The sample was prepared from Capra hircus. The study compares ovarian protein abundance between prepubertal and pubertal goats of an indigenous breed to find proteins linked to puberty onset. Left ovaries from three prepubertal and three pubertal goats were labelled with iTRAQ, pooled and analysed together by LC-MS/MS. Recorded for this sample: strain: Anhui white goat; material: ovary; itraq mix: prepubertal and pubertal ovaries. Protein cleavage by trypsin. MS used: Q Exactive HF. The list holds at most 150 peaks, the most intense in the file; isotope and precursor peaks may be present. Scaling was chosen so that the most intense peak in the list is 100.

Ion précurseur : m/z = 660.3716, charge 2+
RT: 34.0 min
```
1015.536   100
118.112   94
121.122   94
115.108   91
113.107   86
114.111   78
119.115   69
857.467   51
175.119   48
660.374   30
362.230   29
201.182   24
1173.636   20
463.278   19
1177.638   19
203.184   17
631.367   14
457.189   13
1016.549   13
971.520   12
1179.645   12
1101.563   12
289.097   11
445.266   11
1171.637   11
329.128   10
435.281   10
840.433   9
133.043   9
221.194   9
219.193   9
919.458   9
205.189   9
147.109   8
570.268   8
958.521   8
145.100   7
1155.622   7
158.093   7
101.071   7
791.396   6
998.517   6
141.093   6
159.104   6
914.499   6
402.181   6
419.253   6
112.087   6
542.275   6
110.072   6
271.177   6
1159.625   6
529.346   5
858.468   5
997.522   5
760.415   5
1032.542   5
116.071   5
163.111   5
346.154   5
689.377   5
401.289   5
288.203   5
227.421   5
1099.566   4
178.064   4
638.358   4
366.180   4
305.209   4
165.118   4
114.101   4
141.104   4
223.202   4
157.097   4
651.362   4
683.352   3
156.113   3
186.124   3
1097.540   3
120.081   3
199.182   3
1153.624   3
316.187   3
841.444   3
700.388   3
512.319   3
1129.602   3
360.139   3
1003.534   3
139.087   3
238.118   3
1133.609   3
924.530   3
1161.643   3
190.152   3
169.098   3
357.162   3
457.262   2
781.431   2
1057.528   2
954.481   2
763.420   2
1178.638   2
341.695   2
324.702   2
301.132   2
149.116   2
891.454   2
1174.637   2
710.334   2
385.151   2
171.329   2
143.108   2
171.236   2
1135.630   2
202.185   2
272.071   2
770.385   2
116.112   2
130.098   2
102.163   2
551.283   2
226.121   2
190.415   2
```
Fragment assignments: 175.119 -> y1 +R, 288.203 -> y2 +L, 401.289 -> y3 +L, 529.346 -> y4 +Q, 689.377 -> y5 +C[Carbamidomethyl], 760.415 -> y6 +A, 857.467 -> y7 +P, 958.521 -> y8 +T, 362.230 -> b1 +[iTRAQ8plex]-G, 463.278 -> b2 +T, 631.367 -> b4 +PA, 791.396 -> b5 +C[Carbamidomethyl], 919.458 -> b6 +Q, 1032.542 -> b7 +L, 158.093 -> y1-NH3, 271.177 -> y2-NH3, 512.319 -> y4-NH3, 840.433 -> y7-NH3, 445.266 -> b2-H2O, 435.281 -> a2, 651.362 -> precursor-H2O^2+, 660.374 -> precursor^2+, 141.104 -> int. PA-CO, 169.098 -> int. PA, 289.097 -> int. C[Carbamidomethyl]Q, 329.128 -> int. PAC[Carbamidomethyl], 402.181 -> int. C[Carbamidomethyl]QL, 457.189 -> int. PAC[Carbamidomethyl]Q, 570.268 -> int. PAC[Carbamidomethyl]QL, 683.352 -> int. PAC[Carbamidomethyl]QLL, 101.071 -> imm. Q, 112.087 -> imm. R-NH3, 133.043 -> imm. C(cam), 113.107 -> reporter, 114.111 -> reporter, 115.108 -> reporter, 116.112 -> reporter, 118.112 -> reporter, 119.115 -> reporter, 121.122 -> reporter, 858.468 -> y7 13C
Peptide call: [iTRAQ8plex]-GTPAC[Carbamidomethyl]QLLR
Confidence: 99%
Calculated monoisotopic mass: 1318.7334 Da
Error: -3.6 ppm
Matched intensity: 64%
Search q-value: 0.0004
Measured neutral mass: 1318.729 Da
Stretches of unproven order: none